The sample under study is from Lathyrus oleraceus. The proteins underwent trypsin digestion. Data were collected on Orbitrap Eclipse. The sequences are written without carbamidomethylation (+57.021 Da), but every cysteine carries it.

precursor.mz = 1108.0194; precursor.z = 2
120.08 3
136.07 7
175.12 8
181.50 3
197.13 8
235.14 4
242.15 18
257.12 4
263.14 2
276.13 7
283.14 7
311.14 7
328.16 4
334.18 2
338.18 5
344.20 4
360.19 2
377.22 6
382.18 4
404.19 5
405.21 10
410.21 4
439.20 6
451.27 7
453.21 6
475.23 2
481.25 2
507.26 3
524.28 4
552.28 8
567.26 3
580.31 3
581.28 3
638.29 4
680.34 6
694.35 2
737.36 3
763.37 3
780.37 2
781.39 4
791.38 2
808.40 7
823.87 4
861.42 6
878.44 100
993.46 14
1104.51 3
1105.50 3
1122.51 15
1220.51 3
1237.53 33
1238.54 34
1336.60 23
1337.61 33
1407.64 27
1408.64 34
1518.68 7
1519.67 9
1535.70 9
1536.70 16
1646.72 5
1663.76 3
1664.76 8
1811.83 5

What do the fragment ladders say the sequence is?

The uncharged mass of the precursor at m/z 1108.0194 (2+) is 2214.024 Da.

From a start of water plus a proton (19.018), the y ions read from the C-terminal end:
y1 175.12: +156.10 = R
y2 338.18: +163.06 = Y
y3 451.27: +113.09 = L/I
y4 580.31: +129.04 = E
y5 694.35: +114.04 = N
y6 781.39: +87.04 = S
y7 878.44: +97.05 = P
y8 993.46: +115.02 = D
y9 1122.51: +129.05 = E
y10 1237.53: +115.02 = D
y11 1336.60: +99.07 = V
y12 1407.64: +71.04 = A
y13 1535.70: +128.06 = Q
y14 1663.76: +128.06 = Q
Interval from the last y ion to the full peptide (MH+): 551.27 = an unresolved gap

Series: b; read from: N-terminus; start: a proton (1.007):
b? 242.15: +241.14 = a gap consistent with L/I + Q
b? 405.21: +163.06 = Y
b? 552.28: +147.07 = F
b? 680.34: +128.06 = Q
b? 808.40: +128.06 = Q
b? 1337.61: +529.21 = an unresolved gap

Sequence with mass gaps: [241.14 Da]YFQQAVDEDPSNELYR. L = Leu or Ile.

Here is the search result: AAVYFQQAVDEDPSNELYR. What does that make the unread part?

Gap 241.14 -> AAV (241.143)
The peptide's calculated mass is 2214.023 Da.

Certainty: firm, 99%
Identified fragments:
Imm-F	120.08
Imm-Y	136.07
y1	175.12
internal-VY-CO	235.14
b3	242.15
internal-QQ	257.12
internal-VY	263.14
internal-FQ	276.13
internal-YF-CO	283.14
internal-YF	311.14
internal-QQA	328.16
internal-AVY	334.18
y2	338.18
a4	377.22
internal-FQQ	404.19
b4	405.21
internal-VYF	410.21
internal-YFQ	439.20
y3	451.27
internal-FQQA	475.23
internal-AVYF	481.25
a5	524.28
b5	552.28
internal-YFQQ	567.26
y4	580.31
b6	680.34
y5	694.35
y6-H2O	763.37
y6	781.39
b7-NH3	791.38
b7	808.40
y14-NH3++	823.87
b8-H2O	861.42
y7	878.44
y8	993.46
y9	1122.51
y10-NH3	1220.51
y10	1237.53
y10 isotope	1238.54
y11	1336.60
b12	1337.61
y12	1407.64
y12 isotope	1408.64
y13-NH3	1518.68
y13-NH3 isotope	1519.67
y13	1535.70
y13 isotope	1536.70
y14-NH3	1646.72
y14	1663.76